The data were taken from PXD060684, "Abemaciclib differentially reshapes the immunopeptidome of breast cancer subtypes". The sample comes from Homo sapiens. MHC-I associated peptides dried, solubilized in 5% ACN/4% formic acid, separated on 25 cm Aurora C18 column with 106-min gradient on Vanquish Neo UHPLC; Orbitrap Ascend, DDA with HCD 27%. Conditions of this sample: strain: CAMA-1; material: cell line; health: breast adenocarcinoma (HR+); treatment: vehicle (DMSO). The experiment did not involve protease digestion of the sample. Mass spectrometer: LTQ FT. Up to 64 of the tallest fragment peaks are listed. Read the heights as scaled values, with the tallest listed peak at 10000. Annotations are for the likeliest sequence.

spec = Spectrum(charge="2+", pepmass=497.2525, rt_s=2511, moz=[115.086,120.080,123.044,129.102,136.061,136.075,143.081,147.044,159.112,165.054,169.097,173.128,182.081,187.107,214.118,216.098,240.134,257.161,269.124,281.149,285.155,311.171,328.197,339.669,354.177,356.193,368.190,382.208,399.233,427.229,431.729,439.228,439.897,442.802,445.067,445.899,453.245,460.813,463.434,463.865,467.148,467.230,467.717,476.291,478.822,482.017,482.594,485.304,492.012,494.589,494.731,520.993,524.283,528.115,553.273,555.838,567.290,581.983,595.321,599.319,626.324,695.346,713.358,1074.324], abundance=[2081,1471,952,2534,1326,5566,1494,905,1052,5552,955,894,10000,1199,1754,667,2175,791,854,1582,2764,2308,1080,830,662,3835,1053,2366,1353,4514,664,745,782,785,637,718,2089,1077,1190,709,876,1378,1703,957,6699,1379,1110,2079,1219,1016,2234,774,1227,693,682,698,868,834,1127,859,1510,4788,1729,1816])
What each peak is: 115.086 -> a2, 136.075 -> Y immonium, 143.081 -> b2, 182.081 -> y1, 214.118 -> b3, 257.161 -> a4, 281.149 -> y2, 285.155 -> b4, 328.197 -> a5, 356.193 -> b5, 399.233 -> a6, 427.229 -> b6, 626.324 -> b8, 695.346 -> b9-18, 713.358 -> b9
Possible sequences:
1. AAAAAAAQSVY (0.99)
PTMs: none | Elemental formula: C43H68N12O15 | Mass error: -2.3 ppm | Share of listed intensity explained: 40% | Bonds covered: 8 of 10